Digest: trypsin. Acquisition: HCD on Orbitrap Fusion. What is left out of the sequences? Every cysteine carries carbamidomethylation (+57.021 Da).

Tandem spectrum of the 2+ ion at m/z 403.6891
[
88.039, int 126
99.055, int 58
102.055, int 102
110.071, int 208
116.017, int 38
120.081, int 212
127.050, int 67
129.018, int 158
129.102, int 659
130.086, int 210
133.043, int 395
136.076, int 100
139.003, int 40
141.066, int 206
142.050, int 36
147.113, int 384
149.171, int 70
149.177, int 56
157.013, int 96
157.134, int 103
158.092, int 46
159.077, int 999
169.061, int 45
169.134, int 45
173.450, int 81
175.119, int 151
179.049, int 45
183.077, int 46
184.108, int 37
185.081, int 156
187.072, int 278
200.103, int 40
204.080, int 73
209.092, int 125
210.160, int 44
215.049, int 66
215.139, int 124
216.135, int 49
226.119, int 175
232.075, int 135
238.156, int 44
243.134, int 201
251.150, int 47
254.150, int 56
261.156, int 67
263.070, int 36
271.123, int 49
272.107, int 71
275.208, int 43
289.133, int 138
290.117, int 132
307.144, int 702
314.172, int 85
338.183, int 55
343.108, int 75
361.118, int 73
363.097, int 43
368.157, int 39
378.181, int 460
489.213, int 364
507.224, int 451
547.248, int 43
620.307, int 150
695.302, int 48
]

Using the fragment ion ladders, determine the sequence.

With m/z 403.6891 and charge 2+, the precursor has a neutral mass of 805.364 Da.

Here is the y series, read from the C-terminus and starting from water plus a proton (19.018):
y1 147.113: +128.095 = K
y2 307.144: +160.031 = C(+57.02)
y3 378.181: +71.037 = A
y4 507.224: +129.043 = E
y5 620.307: +113.083 = L/I
From the last y ion to the whole peptide (MH+): 186.06 = maybe W, or A + D, or E + G; order not shown

Result: {186.06}LEACK, incomplete where a mass is shown. I and L are not distinguished.

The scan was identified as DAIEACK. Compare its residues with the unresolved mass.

186.06: DA, 186.064 by calculation
Total: 805.364 Da calculated, 805.364 Da from the precursor.

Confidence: 99%
Peak identities:
88.039 → a1
102.055 → imm E
129.102 → y1-H2O
130.086 → y1-NH3
133.043 → imm C(cam)
147.113 → y1
159.077 → a2
169.061 → b2-H2O
187.072 → b2
204.080 → internal-AC-CO
215.139 → internal-IE-CO
232.075 → internal-AC
243.134 → internal-IE
289.133 → y2-H2O
290.117 → y2-NH3
307.144 → y2
314.172 → internal-AIE
343.108 → internal-EAC-H2O
361.118 → internal-EAC
378.181 → y3
489.213 → y4-H2O
507.224 → y4
620.307 → y5